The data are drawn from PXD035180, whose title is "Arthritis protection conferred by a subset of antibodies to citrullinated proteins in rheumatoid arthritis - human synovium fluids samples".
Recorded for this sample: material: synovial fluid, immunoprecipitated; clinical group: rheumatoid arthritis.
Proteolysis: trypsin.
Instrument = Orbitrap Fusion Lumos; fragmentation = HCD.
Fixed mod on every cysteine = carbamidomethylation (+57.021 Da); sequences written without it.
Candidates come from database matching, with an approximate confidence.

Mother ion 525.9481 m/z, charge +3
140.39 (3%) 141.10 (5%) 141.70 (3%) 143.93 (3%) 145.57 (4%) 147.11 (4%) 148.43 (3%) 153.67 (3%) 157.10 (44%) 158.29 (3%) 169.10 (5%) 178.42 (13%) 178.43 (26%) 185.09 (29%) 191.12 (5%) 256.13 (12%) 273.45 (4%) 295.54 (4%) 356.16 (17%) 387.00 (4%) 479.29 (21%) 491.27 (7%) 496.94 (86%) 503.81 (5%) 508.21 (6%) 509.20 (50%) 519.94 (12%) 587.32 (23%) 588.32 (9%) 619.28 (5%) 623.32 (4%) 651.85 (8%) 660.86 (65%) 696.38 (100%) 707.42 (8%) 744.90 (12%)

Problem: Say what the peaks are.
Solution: 147.11 (y1) | 707.42 (y5) | 479.29 (y7^2) | 587.32 (y9^2) | 660.86 (y10^2) | 696.38 (y11^2) | 744.90 (y12^2) | 496.94 (y12^3) | 185.09 (b2) | 256.13 (b3) | 619.28 (b6) | 651.85 (y10-H2O^2) | 157.10 (a2) | 519.94 (precursor-H2O^3) | 141.10 (int. PA-CO) | 169.10 (int. PA)

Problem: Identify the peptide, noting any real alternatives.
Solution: SPAFTDLHLRYQK, near certain